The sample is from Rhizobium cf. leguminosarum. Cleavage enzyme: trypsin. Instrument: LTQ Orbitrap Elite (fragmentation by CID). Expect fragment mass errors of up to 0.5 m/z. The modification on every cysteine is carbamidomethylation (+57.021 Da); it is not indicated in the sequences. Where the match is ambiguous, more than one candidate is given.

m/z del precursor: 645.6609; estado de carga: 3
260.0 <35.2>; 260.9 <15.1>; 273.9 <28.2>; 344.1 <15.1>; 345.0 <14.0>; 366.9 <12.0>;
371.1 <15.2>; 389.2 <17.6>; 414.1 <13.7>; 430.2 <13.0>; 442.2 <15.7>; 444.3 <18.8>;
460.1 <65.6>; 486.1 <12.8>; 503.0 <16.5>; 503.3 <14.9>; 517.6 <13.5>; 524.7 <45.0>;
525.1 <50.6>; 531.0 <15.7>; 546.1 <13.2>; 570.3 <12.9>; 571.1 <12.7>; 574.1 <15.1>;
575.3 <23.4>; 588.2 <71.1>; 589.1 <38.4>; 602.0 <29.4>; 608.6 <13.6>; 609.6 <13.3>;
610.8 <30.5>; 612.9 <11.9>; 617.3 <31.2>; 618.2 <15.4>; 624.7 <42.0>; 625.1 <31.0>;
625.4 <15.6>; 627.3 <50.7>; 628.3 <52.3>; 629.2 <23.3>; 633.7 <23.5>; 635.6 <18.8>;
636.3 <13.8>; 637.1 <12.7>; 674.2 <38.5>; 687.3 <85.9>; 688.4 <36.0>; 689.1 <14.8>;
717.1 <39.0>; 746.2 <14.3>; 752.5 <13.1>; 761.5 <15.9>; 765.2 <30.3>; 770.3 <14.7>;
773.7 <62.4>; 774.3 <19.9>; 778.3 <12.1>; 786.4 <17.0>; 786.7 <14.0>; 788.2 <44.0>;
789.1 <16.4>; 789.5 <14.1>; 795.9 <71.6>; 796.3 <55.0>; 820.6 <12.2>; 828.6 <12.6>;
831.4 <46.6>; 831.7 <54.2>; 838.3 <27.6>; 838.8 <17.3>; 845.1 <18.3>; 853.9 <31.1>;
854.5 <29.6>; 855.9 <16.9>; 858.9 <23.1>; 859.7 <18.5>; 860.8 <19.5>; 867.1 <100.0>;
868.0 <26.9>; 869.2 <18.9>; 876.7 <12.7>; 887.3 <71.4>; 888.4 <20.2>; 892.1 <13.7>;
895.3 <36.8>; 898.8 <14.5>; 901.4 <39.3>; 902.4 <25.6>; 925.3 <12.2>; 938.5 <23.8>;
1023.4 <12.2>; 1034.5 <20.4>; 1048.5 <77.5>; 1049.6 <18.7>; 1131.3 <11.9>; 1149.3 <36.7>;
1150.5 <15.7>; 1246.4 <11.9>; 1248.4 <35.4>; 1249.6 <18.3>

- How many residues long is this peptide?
  Number of residues: 19.

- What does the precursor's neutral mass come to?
  1933.961 Da, obtained as 3 × (m/z − 1.00728).

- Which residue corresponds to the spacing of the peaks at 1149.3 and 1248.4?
  Difference 99.1, in line with valine (V) (residue mass 99.1).

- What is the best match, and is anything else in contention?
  {"SDAASAVDAVFDVVQAELK": 0.99}

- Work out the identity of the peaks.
  260.0 is y2; 273.9 is b3; 371.1 is y3-H2O; 389.2 is y3; 414.1 is b5-H2O; 442.2 is y4-H2O; 444.3 is b10^2; 460.1 is y4; 503.0 is b6; 517.6 is b11^2; 525.1 is y9^2; 574.1 is y10^2 or a7; 575.3 is b12^2; 588.2 is y5; 624.7 is b13^2; 674.2 is b14^2; 687.3 is y6; 688.4 is y6 13C; 717.1 is b8 or y13^2; 752.5 is y14^2; 773.7 is b16^2; 786.4 is y7; 788.2 is b9; 789.1 is b9 13C; 795.9 is y15^2; 831.7 is y16^2; 838.3 is b17^2; 867.1 is y17^2; 869.2 is b10-H2O; 887.3 is b10; 888.4 is b10 13C; 895.3 is b18^2; 901.4 is y8; 902.4 is y8 13C; 1048.5 is y9; 1049.6 is y9 13C; 1149.3 is b12; 1150.5 is b12 13C; 1248.4 is b13